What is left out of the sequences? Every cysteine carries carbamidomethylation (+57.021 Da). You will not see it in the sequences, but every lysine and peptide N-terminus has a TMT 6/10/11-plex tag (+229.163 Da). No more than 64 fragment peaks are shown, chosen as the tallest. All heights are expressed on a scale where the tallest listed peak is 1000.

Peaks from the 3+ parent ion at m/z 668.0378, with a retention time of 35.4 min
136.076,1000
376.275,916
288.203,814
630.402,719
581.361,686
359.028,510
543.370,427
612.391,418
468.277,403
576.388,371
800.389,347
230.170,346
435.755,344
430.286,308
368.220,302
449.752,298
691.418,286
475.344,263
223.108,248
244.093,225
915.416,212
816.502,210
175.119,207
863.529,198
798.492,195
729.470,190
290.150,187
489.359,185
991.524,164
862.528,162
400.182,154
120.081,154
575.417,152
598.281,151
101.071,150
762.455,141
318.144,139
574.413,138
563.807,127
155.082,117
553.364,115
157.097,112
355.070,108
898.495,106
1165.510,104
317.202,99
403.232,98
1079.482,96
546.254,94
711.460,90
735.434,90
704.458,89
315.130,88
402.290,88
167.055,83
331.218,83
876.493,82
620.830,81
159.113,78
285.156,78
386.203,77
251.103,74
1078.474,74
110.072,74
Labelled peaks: 376.275 is y1, 489.359 is y2, 576.388 is y3, 691.418 is y4, 762.455 is y5, 876.493 is y6, 991.524 is y7, 331.218 is b1, 468.277 is b2, 581.361 is b3, 735.434 is b5, 368.220 is b5++, 898.495 is b6, 449.752 is b6++, 563.807 is b8++, 620.830 is b9++, 553.364 is a3, 318.144 is internal-PGY, 546.254 is internal-PGYIN[Deamidated], 110.072 is immonium H, 136.076 is immonium Y, 230.170 is cleaved tag
Proposed sequence: THLPGYIN[Deamidated]NADSIK (confidence 0.98)
Modified residues: deamidation on N8 | Theoretical neutral mass: 2001.0937 Da | Precursor error: -1.1 ppm | Matched intensity: 41% | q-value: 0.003 | Source protein: Peroxiredoxin-5 (Prx5, A0A7G3WD94) | Protein positions: 75-88 | Residues whose order the peaks leave open: P4-G5

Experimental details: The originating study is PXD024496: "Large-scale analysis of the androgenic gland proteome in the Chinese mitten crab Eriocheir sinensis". The sample under study is from Eriocheir sinensis. Sample conditions: material: androgenic gland. Protease: trypsin. The fragmentation method was HCD, and the measurements were made on Q Exactive HF.